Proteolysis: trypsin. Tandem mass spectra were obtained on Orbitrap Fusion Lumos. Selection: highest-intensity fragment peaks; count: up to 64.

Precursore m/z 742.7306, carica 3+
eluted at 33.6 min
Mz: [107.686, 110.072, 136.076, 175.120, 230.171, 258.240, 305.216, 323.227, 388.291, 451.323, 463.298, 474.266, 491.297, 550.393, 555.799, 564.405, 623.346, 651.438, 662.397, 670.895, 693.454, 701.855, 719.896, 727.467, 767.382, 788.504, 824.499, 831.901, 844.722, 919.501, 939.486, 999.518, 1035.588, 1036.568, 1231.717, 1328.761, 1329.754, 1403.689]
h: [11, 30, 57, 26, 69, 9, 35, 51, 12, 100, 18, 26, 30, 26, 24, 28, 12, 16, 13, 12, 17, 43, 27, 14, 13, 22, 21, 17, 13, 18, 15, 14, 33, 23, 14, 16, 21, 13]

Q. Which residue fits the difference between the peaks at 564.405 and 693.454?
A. A gap of 129.049 fits glutamate (E), residue mass 129.043.

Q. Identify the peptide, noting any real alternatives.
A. {"[TMTpro]-RTQQEYYEMELK[TMTpro]": "99%"}

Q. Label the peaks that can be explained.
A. 451.323 y1, 564.405 y2, 693.454 y3, 824.499 y4, 474.266 b5(2+), 555.799 b6(2+), 701.855 b8(2+), 767.382 b9(2+), 831.901 b10(2+), 136.076 imm. Y, 305.216 tag ion

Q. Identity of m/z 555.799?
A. It is b6(2+) at m/z 555.799: the first 6 residues (RTQQEY), charge 2+.

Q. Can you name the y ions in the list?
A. y1, y2, y3 and y4.